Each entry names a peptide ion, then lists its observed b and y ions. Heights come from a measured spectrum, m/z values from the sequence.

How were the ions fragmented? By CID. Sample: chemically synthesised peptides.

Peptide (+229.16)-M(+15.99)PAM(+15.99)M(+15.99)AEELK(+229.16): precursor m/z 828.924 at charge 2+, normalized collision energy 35
376.276	350	y1
377.206	739	b1
474.258	20	b2
489.360	420	y2
545.295	60	b3
556.780	20	y7 2+
618.402	330	y3
640.825	20	y9 2+
692.331	70	b4
747.445	170	y4
818.482	70	y5
839.366	20	b5
910.403	20	b6
965.518	60	y6
1039.446	130	b7
1112.553	70	y7
1168.489	210	b8
1183.590	30	y8
1280.643	999	y9
1281.573	639	b9

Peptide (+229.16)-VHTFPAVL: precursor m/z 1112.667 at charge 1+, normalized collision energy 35
329.239	40	b1
399.260	10	y4
466.298	160	b2
546.329	30	y5
567.345	250	b3
714.414	879	b4
784.435	190	y7
811.466	40	b5
882.503	270	b6
981.572	999	b7

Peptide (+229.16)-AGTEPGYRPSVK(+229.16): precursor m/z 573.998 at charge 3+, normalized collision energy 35
301.207	30	b1
330.218	30	y4 2+
358.229	20	b2
376.276	50	y1
408.269	10	y5 2+
459.276	90	b3
475.344	40	y2
489.800	30	y6 2+
518.311	40	y7 2+
531.282	140	b8 2+
562.376	70	y3
566.837	999	y8 2+
588.319	440	b4
623.325	10	b10 2+
631.359	20	y9 2+
659.429	300	y4
672.859	20	b11 2+
681.883	60	y10 2+
685.372	10	b5
710.393	80	y11 2+
742.393	40	b6
905.457	30	b7
978.593	20	y6

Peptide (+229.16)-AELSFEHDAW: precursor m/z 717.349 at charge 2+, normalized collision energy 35
301.207	11	b1
430.250	42	b2
522.272	158	b7 2+
528.220	95	y4
543.334	84	b3
579.785	999	b8 2+
615.304	967	b9 2+
630.366	63	b4
657.263	21	y5
777.434	74	b5
804.331	21	y6
891.363	11	y7
906.477	305	b6
1004.447	11	y8
1043.536	32	b7

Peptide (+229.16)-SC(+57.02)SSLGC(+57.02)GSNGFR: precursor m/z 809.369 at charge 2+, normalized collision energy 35
317.202	83	b1
319.156	33	y6 2+
379.209	83	y3
399.172	17	y7 2+
427.682	17	y8 2+
477.233	266	b2
493.252	133	y4
564.265	466	b3
571.256	50	y11 2+
580.284	100	y5
637.305	283	y6
651.297	583	b4
764.381	999	b5
797.336	133	y7
821.402	250	b6
854.357	616	y8
967.441	216	y9
981.433	250	b7
1038.455	200	b8
1054.474	266	y10
1125.487	400	b9
1141.505	250	y11
1239.530	166	b10
1296.551	150	b11
1301.536	233	y12
1443.619	283	b12

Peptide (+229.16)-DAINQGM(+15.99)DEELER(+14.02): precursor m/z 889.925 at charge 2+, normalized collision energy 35
318.177	20	y2
345.197	500	b1
416.234	330	b2
431.261	200	y3
504.719	10	y8 2+
529.318	519	b3
560.304	190	y4
625.770	10	y10 2+
643.361	330	b4
689.346	999	y5
771.420	410	b5
804.373	120	y6
828.441	140	b6
951.409	30	y7
975.477	90	b7
1008.430	210	y8
1090.504	569	b8
1136.489	60	y9
1219.546	170	b9
1250.532	360	y10
1348.589	190	b10
1363.616	120	y11
1434.653	430	y12
1461.673	80	b11
1590.715	220	b12

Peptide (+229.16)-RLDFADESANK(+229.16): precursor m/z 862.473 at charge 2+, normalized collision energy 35
376.276	90	y1
386.271	80	b1
474.261	10	b6 2+
482.251	10	y7 2+
490.319	60	y2
499.355	30	b2
561.356	50	y3
613.299	30	y9 2+
614.382	669	b3
648.388	230	y4
674.838	30	b10 2+
761.451	60	b4
777.430	879	y5
832.488	300	b5
892.457	70	y6
947.515	999	b6
963.494	60	y7
1076.557	120	b7
1110.563	639	y8
1163.589	20	b8
1225.590	60	y9
1234.627	30	b9
1338.674	80	y10
1348.669	80	b10

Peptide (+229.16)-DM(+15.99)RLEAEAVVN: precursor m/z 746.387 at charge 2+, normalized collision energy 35
345.197	171	b1
545.774	143	b7 2+
581.292	257	b8 2+
630.826	714	b9 2+
648.334	485	b3
680.361	999	b10 2+
890.460	29	b5
1147.578	114	y10
1260.646	86	b9

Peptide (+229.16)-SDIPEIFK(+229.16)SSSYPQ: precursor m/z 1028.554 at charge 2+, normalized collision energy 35
407.193	20	y3
545.313	70	b3
586.811	20	y8 2+
642.366	10	b4
643.353	10	y9 2+
668.289	20	y6
694.913	60	b8 2+
707.874	20	y10 2+
738.429	60	b9 2+
756.401	20	y11 2+
771.409	100	b5
781.945	70	b10 2+
812.943	60	y12 2+
825.461	370	b11 2+
870.456	30	y13 2+
884.493	130	b6
906.993	999	b12 2+
955.519	140	b13 2+
1031.561	20	b7
1172.615	80	y8
1285.699	50	y9
1388.819	30	b8
1414.742	10	y10
1475.851	20	b9
1511.794	90	y11
1562.883	10	b10
1649.915	20	b11
1812.978	70	b12